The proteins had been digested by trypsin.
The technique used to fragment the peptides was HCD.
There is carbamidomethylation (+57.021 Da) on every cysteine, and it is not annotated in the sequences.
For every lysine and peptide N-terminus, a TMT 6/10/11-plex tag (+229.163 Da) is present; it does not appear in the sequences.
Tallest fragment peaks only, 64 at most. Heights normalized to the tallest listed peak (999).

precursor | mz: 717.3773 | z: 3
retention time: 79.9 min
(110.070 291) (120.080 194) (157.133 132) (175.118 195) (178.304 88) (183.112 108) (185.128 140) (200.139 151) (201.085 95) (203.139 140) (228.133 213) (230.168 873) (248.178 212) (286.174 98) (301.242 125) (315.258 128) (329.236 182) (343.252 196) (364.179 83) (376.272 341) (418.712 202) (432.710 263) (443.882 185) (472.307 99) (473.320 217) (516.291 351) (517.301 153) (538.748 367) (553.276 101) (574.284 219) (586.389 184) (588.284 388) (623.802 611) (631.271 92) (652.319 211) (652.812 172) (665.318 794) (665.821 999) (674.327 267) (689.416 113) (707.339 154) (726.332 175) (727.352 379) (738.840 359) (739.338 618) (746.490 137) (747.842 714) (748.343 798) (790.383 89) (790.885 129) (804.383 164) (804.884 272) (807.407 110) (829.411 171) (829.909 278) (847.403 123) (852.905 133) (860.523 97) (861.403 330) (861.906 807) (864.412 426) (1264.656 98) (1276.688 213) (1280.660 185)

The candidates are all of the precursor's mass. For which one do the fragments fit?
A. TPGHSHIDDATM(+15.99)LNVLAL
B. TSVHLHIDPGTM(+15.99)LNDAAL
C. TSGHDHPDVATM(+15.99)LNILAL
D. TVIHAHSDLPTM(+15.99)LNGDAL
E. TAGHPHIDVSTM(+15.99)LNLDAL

Option C. The counts of b and y ions that match are 1 for A, 2 for B, 12 for C, 2 for D and 1 for E.

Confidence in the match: 0.99
Peak assignments:
- 110.070: immonium H
- 185.128: y2-H2O
- 203.139: y2
- 230.168: tag ion
- 364.179: b5^2
- 432.710: b6^2
- 538.748: b8^2
- 588.284: b9^2
- 623.802: b10^2
- 631.271: internal-PDVATM(+15.99)
- 665.318: b11-H2O^2
- 665.821: b11-H2O^2+i
- 674.327: b11^2
- 727.352: b5
- 738.840: b12-H2O^2
- 739.338: b12-H2O^2+i
- 747.842: b12^2
- 748.343: b12^2+i
- 804.383: b13^2
- 804.884: b13^2+i
- 829.411: y15-H2O^2
- 829.909: y15-NH3^2
- 861.403: b14^2
- 864.412: b6